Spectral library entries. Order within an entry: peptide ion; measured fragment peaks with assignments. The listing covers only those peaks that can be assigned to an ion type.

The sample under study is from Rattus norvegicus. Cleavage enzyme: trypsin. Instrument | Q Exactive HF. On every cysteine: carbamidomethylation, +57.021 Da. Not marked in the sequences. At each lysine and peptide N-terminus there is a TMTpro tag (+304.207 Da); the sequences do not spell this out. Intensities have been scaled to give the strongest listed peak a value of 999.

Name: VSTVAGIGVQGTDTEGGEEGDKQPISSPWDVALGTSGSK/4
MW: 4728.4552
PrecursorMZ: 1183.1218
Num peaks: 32
284.1394 119 internal PW
305.2145 150 cleaved tag
399.1666 492 internal PWD
404.2829 264 b1
451.3200 286 y1
491.3150 90 b2
498.2348 116 internal PWDV
538.3522 223 y2
569.2718 106 internal PWDVA
592.3632 273 b3
595.3737 577 y3
673.4205 113 b4-H2O
682.4055 482 y4
691.4313 498 b4
733.4151 97 internal GDKQ
762.4684 601 b5
783.4533 339 y5
819.4897 999 b6
822.4645 185 y6-H2O
840.4745 963 y6
904.5791 141 a7
932.5739 653 b7
935.5480 113 y7-H2O
953.5588 355 y7
989.5954 616 b8
1024.5959 377 y8
1088.6647 381 b9
1123.6653 92 y9
1216.7229 212 b10
1273.7448 92 b11
1521.8237 130 y12
2806.4365 110 b23-H2O
Match confidence: 0.99

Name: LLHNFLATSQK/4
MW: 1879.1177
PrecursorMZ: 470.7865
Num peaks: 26
110.0712 213 immonium H
120.0807 52 immonium F
216.0978 22 internal SQ
226.1635 30 y1++
234.1236 37 internal NF-CO
262.1186 28 internal NF
305.2144 92 cleaved tag
375.2027 23 internal NFL
418.2983 94 b1
451.3198 493 y1
531.3824 253 b2
562.3515 252 y2-NH3
579.3784 86 y2
640.4464 43 a3
649.3834 49 y3-NH3
666.4103 38 y3
668.4412 395 b3
754.4894 48 a4
782.4841 999 b4
901.5581 328 a5
929.5522 838 b5
1014.6414 98 a6
1025.6110 21 b6-NH3
1042.6364 257 b6
1113.6740 105 b7
1196.7104 87 b8-H2O
Match confidence: 0.99

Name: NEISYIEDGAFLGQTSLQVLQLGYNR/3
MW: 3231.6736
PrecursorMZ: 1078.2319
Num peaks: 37
120.0808 301 immonium F
136.0758 326 immonium Y
175.1190 116 y1
289.1622 92 y2
302.0985 81 internal EDG
452.2264 92 y3
509.2469 519 y4
548.3003 156 b2
622.3311 354 y5
661.3846 431 b3
730.4064 344 b4-H2O
748.4167 374 b4
750.3898 410 y6
863.4737 585 y7
883.4832 73 a5
893.4691 529 b5-H2O
911.4799 950 b5
962.5430 372 y8
1024.5642 999 b6
1090.6013 471 y9
1153.6071 407 b7
1203.6857 264 y10
1268.6342 318 b8
1290.7181 523 y11
1325.6558 622 b9
1368.7007 91 a10
1378.6816 100 b10-H2O
1391.7661 473 y12
1396.6932 862 b10
1519.8254 174 y13
1543.7614 346 b11
1559.8248 134 y14-NH3
1576.8458 799 y14
1656.8463 208 b12
1689.9305 228 y15
1713.8740 87 b13
1837.0002 73 y16
Match confidence: 0.99

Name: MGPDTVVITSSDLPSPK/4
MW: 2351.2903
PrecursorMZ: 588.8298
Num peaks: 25
157.0972 92 internal PS-CO
185.0921 84 internal PS
189.0870 50 internal TS
215.1390 47 internal IT
272.0878 38 internal SSD-H2O
290.0984 70 internal SSD
305.2145 51 cleaved tag
391.1462 99 internal TSSD
436.2549 134 b1
451.3201 247 y1
493.2766 187 b2
548.3729 999 y2
635.4051 167 y3
705.3565 308 b4
714.4478 94 y4-H2O
732.4579 552 y4
778.4092 49 a5
788.3934 458 b5-H2O
806.4038 641 b5
877.4771 65 a6
887.4615 199 b6-H2O
905.4723 450 b6
1004.5409 308 b7
1117.6252 66 b8
1218.6719 37 b9
Match confidence: 0.99

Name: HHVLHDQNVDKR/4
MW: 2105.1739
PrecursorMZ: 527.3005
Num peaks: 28
110.0712 999 immonium H
175.1190 84 y1
209.1396 99 internal HV-CO
237.1345 71 internal HV
251.1506 60 internal LH
396.2460 55 b4++
414.2784 163 a1
442.2734 716 b1
523.7995 53 y6-NH3++
551.3375 314 a2
579.3320 914 b2
607.4207 757 y2
643.3428 86 b8++
649.8425 49 y8-NH3++
650.4060 200 a3
678.4003 354 b3
791.4850 72 b4
1043.5710 115 b6
1063.6184 185 y6
1171.6272 68 b7
1178.6451 292 y7
1268.6527 355 b8-NH3
1315.7032 612 y8
1428.7876 600 y9
1499.7692 80 b10
1527.8531 247 y10
1664.9158 106 y11
2106.1787 155 precursor
Match confidence: 0.99